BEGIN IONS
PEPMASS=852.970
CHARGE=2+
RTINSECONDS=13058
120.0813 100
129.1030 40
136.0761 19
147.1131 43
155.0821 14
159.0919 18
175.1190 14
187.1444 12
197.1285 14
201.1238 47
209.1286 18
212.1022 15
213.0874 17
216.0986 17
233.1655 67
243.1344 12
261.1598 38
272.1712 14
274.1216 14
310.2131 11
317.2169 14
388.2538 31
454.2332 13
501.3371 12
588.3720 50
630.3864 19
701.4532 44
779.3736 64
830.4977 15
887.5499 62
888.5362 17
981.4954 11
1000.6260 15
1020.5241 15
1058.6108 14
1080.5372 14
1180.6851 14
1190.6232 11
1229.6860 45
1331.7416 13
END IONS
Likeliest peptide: IFNTNN[+0.9840]LWISLAAVK
How sure: 55%
Alternatives: IFNTN[+0.9840]NLWISLAAVK, 45%
Organism: Homo sapiens | Measured neutral mass: 1703.925 Da
Fragment annotation for the first candidate:
120.0813,F immonium
129.1030,y1-H2O+
147.1131,y1+
159.0919,W immonium
201.1238,int IS
216.0986,int NT
233.1655,a2+
261.1598,b2+
317.2169,y3+
388.2538,y4+
501.3371,y5+
588.3720,y6+
701.4532,y7+
887.5499,y8+
1000.6260,y9+
1229.6860,y11+

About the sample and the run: Source species: Homo sapiens. The sample: material: colon mucosa biopsy (sigmoid); clinical group: ulcerative colitis (non-inflamed tissue); method: nanoLC C18, Q Exactive Plus, positive DDA, label-free. The protease used was trypsin. The method of fragmentation was HCD.